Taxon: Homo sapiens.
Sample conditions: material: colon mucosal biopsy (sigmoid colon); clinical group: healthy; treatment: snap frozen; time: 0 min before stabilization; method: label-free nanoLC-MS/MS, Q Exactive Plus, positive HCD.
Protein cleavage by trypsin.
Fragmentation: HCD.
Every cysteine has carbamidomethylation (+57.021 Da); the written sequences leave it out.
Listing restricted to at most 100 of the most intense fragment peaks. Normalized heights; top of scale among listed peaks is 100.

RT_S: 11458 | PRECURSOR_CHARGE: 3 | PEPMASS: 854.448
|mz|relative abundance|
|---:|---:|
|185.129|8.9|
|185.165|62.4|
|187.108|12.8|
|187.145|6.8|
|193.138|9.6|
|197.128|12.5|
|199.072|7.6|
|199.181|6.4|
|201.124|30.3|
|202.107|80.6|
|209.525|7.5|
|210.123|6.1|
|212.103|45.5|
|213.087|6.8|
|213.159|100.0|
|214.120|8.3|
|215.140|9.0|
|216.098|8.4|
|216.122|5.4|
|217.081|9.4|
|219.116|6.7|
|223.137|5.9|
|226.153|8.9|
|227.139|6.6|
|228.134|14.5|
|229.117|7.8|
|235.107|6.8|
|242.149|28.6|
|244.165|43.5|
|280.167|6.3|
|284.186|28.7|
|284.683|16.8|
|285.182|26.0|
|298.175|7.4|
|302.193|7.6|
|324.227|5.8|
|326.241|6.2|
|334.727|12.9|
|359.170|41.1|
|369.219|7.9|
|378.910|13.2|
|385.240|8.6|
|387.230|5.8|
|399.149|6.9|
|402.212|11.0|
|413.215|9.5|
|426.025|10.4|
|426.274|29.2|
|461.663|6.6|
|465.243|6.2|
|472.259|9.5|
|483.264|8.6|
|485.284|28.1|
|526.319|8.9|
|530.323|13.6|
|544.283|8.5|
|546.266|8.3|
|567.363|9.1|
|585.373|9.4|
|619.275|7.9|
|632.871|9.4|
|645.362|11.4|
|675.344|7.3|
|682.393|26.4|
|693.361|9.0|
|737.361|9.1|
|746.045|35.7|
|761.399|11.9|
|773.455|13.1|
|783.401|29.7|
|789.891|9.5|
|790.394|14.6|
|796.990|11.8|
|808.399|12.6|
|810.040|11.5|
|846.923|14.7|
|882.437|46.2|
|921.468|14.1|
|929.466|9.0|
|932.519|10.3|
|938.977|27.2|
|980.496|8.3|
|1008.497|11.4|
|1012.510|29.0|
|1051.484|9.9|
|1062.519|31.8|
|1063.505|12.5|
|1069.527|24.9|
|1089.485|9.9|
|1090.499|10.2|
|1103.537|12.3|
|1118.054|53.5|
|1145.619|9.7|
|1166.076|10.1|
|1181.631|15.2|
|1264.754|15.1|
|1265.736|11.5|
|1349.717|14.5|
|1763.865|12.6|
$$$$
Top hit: VILPNFLANGGDGFQMIKDELLR picked at isotope +1
Assignment confidence: probable
Calculated mass: 2559.3519 Da
Explained intensity: 35%
Species: Homo sapiens
Order taken from the database: V1-I2, G11-D12, G13-F14, Q15-I17, E20-R23
Matched peaks: a2 = 185.17, b2 = 213.16, ILP internal = 324.23, b3 = 326.24, PNF internal = 359.17, y6++ = 387.23, y4 = 530.32, y5 = 645.36, y13++ = 761.40, y6 = 773.46, y21+++ = 783.40, y14++ = 789.89, y14++ isotope = 790.39, y15++ = 846.92, y16++ = 882.44, y17++ = 938.98, y18++ = 1012.51, y19++ = 1069.53, y20++ = 1118.05, y9 = 1145.62, y21-NH3++ = 1166.08, y11 = 1349.72, y16 = 1763.87